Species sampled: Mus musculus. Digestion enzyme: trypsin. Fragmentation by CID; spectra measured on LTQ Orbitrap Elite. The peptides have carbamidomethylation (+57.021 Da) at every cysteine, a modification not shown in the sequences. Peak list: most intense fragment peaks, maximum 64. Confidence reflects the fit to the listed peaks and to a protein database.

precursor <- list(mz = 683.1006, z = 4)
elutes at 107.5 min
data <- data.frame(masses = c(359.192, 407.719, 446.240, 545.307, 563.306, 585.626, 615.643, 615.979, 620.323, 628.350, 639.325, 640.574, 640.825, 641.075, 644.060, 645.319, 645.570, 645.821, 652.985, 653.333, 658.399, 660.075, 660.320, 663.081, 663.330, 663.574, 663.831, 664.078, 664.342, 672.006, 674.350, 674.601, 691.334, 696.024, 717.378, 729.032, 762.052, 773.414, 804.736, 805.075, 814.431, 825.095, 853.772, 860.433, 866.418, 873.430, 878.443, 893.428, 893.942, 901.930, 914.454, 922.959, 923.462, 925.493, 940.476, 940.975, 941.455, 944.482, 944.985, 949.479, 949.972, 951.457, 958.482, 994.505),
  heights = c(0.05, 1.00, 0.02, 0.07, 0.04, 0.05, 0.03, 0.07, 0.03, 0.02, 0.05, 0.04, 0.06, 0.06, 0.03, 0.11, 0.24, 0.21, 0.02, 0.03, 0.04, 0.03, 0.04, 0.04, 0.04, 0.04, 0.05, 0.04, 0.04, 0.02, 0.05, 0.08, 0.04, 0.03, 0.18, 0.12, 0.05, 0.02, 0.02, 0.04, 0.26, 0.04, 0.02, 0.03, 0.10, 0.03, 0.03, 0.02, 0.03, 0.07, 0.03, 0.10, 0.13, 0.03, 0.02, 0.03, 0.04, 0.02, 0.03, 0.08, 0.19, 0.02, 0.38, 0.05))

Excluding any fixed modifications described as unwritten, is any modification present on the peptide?
Negative.

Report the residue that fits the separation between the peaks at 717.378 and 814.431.
The gap amounts to 97.053; the matching residue is proline (P) at residue mass 97.053.

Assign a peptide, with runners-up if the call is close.
LGFQVLDTTPYSHSANLAPPGPGHPR
P(correct): 99%
Other candidates: none

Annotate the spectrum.
mz,ion
563.306,y(5)
620.323,y(6)
717.378,y(7)
359.192,y(7)(2+)
814.431,y(8)
407.719,y(8)(2+)
585.626,y(17)(3+)
652.985,y(19)(3+)
691.334,y(20)(3+)
729.032,y(21)(3+)
762.052,y(22)(3+)
804.736,y(23)(3+)
853.772,y(24)(3+)
640.574,y(24)(4+)
446.240,b(4)
545.307,b(5)
658.399,b(6)
773.414,b(7)
866.418,b(16)(2+)
922.959,b(17)(2+)
958.482,b(18)(2+)
914.454,b(17)-NH3(2+)
949.479,b(18)-H2O(2+)
949.972,b(18)-NH3(2+)
640.825,y(24)(4+) M+1
641.075,y(24)(4+) M+2
805.075,y(23)(3+) M+1
923.462,b(17)(2+) M+1